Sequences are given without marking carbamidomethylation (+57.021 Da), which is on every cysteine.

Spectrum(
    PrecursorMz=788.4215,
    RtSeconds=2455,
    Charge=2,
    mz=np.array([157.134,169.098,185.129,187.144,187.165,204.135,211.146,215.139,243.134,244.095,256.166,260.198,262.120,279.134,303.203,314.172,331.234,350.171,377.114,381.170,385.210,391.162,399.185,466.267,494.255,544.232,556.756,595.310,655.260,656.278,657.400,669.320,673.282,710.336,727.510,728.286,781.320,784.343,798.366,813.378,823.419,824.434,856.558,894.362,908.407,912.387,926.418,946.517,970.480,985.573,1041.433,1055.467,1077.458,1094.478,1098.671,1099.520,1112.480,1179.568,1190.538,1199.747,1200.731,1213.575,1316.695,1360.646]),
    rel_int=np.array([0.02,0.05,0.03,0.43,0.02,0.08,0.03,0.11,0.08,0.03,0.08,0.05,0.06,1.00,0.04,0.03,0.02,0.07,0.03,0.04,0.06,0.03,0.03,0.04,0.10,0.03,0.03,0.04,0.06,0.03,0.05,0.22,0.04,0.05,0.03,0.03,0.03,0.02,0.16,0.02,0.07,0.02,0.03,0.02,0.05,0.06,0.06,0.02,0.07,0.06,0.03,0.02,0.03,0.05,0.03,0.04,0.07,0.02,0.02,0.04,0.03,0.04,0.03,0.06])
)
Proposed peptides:
#1 NDM(ox)TLEEGLLLALK (probable, 90%)
Elemental formula: C68H118N16O24S | Calculated monoisotopic mass: 1574.8226 Da | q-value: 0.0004 | Precursor neutral mass: 1574.828 Da | Residues whose order the peaks leave open: N1-M3, L5-E6, G8-L11, L13-K14
Annotated peaks: 260.20 [y2] | 331.23 [y3] | 727.51 [y7] | 856.56 [y8] | 1098.67 [y10] | 1199.75 [y11] | 377.11 [b3]
Apparently also in the isolation window: TIFNEFLDEYVGK [z=2] - 204.14 [y2] | 215.14 [b2] | 303.20 [y3] | 466.27 [y4] | 595.31 [y5] | 710.34 [y6] | 823.42 [y7] | 1213.58 [y10] | 1360.65 [y11]

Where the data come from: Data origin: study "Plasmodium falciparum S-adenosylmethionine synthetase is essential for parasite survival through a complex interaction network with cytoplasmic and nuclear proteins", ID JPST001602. The sample: organism: Plasmodium falciparum; strain: NF54; extract: streptavidin pull-down of biotinylated proteins; method: nanoLC-MS/MS Orbitrap Exploris 480 DDA positive mode. The protein sample was treated with trypsin for digestion. Peptide fragmentation: HCD.